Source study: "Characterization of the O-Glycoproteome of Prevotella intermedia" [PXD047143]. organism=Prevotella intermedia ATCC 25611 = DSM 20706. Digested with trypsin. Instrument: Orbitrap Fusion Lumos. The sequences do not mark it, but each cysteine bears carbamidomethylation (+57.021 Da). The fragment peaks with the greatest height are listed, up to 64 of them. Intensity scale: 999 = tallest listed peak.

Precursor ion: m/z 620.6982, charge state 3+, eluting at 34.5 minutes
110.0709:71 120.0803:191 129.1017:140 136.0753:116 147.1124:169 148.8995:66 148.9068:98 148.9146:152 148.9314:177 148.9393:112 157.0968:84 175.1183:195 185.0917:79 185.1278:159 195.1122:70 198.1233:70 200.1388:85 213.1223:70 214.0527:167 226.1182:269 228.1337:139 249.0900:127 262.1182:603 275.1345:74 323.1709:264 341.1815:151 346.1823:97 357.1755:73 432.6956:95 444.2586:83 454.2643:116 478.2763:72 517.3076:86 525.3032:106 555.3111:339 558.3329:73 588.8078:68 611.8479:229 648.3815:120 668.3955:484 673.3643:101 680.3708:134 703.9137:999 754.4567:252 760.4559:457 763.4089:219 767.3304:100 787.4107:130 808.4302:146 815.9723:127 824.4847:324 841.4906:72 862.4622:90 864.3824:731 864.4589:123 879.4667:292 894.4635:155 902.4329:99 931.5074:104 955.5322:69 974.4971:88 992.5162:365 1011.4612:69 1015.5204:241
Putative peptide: (+26)-VSQLALLPQGRPEAAKR, probability 0.35; or something else, probability 0.65
Annotated peaks:
110.0709 71 n/a
120.0803 191 n/a
129.1017 140 n/a
136.0753 116 n/a
147.1124 169 n/a
148.8995 66 n/a
148.9068 98 n/a
148.9146 152 n/a
148.9314 177 n/a
148.9393 112 n/a
157.0968 84 n/a
175.1183 195 y1
185.0917 79 n/a
185.1278 159 a2
195.1122 70 b2-H2O
198.1233 70 n/a
200.1388 85 n/a
213.1223 70 b2
214.0527 167 n/a
226.1182 269 n/a
228.1337 139 n/a
249.0900 127 n/a
262.1182 603 n/a
275.1345 74 n/a
323.1709 264 b3-H2O
341.1815 151 b3
346.1823 97 n/a
357.1755 73 n/a
432.6956 95 n/a
444.2586 83 n/a
454.2643 116 b4
478.2763 72 n/a
517.3076 86 n/a
525.3032 106 b5
555.3111 339 y10++
558.3329 73 n/a
588.8078 68 n/a
611.8479 229 y11++
648.3815 120 n/a
668.3955 484 y12++
673.3643 101 n/a
680.3708 134 n/a
703.9137 999 y13++
754.4567 252 n/a
760.4559 457 y14++
763.4089 219 n/a
767.3304 100 n/a
787.4107 130 n/a
808.4302 146 n/a
815.9723 127 y15-NH3++
824.4847 324 y15++
841.4906 72 n/a
862.4622 90 n/a
864.3824 731 n/a
864.4589 123 n/a
879.4667 292 n/a
894.4635 155 n/a
902.4329 99 n/a
931.5074 104 n/a
955.5322 69 n/a
974.4971 88 n/a
992.5162 365 n/a
1011.4612 69 n/a
1015.5204 241 n/a